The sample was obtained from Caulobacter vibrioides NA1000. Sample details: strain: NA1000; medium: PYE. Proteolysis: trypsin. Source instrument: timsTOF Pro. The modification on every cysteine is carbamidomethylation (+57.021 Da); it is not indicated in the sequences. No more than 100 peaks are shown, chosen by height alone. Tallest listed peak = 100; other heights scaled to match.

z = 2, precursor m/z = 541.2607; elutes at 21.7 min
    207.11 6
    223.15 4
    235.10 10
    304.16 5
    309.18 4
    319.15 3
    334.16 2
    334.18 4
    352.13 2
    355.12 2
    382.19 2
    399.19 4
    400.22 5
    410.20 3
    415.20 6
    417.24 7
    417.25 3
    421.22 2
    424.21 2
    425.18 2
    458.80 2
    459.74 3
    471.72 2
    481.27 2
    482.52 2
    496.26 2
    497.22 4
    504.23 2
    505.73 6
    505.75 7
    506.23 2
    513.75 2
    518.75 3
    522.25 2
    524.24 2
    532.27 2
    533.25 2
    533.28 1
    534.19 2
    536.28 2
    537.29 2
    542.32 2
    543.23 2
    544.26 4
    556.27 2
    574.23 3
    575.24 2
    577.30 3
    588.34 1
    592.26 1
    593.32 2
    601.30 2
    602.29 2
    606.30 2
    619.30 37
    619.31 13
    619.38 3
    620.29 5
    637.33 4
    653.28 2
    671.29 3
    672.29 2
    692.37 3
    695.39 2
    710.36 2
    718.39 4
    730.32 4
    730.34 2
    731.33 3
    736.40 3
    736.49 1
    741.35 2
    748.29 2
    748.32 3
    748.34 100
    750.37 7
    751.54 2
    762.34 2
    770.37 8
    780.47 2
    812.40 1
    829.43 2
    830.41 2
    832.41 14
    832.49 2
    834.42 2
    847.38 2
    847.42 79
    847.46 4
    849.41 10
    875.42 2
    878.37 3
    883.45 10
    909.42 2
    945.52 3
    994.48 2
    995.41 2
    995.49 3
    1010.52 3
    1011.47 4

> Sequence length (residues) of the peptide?
Residue count: 9.

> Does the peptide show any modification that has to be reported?
None.

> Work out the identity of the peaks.
304.16 -> y2 | 417.24 -> y3 | 532.27 -> y4 | 619.30 -> y5 | 748.34 -> y6 | 847.42 -> y7 | 424.21 -> y7++ | 505.75 -> y8++ | 235.10 -> b2 | 334.18 -> b3 | 400.22 -> y3-NH3 | 601.30 -> y5-H2O | 730.34 -> y6-H2O | 415.20 -> y7-H2O++ | 497.22 -> y8-NH3++ | 207.11 -> a2

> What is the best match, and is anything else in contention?
AYVESDLER (0.99)

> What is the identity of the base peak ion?
You are looking at y6 at m/z 748.34, which corresponds to the last 6 residues (ESDLER), charge 1+.

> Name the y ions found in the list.
y2, y3, y4, y5, y6, y7 and y8.